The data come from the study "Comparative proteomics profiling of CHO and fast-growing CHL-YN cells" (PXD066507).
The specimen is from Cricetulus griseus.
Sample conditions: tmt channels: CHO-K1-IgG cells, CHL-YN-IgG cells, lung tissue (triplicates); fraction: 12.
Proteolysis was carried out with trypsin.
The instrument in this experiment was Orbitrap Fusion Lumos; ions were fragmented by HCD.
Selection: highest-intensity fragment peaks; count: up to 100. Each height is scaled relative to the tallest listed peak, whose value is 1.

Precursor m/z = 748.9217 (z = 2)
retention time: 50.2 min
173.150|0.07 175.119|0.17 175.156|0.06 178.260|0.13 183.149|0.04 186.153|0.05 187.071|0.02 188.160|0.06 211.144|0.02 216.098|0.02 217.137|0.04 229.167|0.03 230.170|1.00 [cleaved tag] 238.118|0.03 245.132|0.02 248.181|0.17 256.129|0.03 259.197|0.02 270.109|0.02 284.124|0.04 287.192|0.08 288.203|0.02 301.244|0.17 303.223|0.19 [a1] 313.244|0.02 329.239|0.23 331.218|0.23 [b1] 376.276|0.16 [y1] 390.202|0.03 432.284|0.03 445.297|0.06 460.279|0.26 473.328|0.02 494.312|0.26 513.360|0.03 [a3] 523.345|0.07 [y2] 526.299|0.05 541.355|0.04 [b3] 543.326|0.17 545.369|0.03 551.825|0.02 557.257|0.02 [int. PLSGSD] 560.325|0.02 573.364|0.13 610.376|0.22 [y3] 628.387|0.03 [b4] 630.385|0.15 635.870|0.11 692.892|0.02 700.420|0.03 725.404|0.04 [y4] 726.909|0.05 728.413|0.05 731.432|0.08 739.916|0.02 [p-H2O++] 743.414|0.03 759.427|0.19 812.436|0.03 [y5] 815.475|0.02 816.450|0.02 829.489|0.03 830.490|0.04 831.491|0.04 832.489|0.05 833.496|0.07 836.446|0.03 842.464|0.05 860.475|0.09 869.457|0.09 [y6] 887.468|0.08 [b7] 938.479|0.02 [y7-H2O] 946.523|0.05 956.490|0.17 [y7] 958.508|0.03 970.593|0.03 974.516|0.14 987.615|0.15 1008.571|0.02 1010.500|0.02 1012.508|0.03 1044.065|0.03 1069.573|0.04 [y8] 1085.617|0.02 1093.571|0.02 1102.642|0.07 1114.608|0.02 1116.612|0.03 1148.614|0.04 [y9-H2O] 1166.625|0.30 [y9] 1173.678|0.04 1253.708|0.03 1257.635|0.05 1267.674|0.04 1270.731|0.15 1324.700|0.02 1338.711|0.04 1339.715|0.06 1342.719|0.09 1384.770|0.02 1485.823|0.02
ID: [TMT6plex]-TPLSGSDSFK[TMT6plex] - secure
Monoisotopic mass: 1495.8288 Da; Error: +0.0 ppm; Matched intensity: 36%; Backbone bonds with an ion: 9 of 9; Observed mass: 1495.829 Da; Residues whose order the peaks leave open: none
Probable second peptide in the scan: [TMT6plex]-VMLGETNPADSK[TMT6plex]PGTIR (3+), giving y1 175.12, y2 288.20, b2 460.28, y5 543.33, b3 573.36, b4 630.39, b5 759.43, b6 860.48, b7 974.52, y7 987.62, y8 1102.64, y9 1173.68, b10 1257.64, y10 1270.73, y11 1384.77, y12 1485.82